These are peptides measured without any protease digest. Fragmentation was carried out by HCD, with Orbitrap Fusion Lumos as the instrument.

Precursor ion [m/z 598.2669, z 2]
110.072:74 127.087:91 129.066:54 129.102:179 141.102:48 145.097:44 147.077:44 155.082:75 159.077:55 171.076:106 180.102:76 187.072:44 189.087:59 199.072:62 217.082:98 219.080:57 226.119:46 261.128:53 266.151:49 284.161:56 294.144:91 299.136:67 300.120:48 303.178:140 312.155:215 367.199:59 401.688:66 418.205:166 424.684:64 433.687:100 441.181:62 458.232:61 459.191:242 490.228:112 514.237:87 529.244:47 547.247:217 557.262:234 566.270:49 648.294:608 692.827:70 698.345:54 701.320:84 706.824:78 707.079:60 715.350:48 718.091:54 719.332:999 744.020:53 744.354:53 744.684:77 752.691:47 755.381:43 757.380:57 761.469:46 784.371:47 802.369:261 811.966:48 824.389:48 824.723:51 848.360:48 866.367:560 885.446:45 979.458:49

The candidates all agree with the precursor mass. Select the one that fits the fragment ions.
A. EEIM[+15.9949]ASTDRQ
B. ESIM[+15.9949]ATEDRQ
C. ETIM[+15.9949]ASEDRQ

Answer: B
The counts of b and y ions that match are 3 for A, 11 for B and 4 for C.

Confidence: confident, 99%
Ion assignments:
129.066	y1-H2O
147.077	y1
189.087	a2
199.072	b2-H2O
217.082	b2
219.080	int M[+15.9949]A
261.128	int IM[+15.9949]
303.178	y2
312.155	b3-H2O
401.688	y7-CH4SO++
418.205	y3
424.684	y7-H2O++
433.687	y7++
458.232	y8-CH4SO++
459.191	b4-H2O
490.228	y8++
547.247	y4
566.270	p-CH4SO++
648.294	y5
701.320	y6-H2O
719.332	y6
802.369	y7-CH4SO
848.360	y7-H2O
866.367	y7
979.458	y8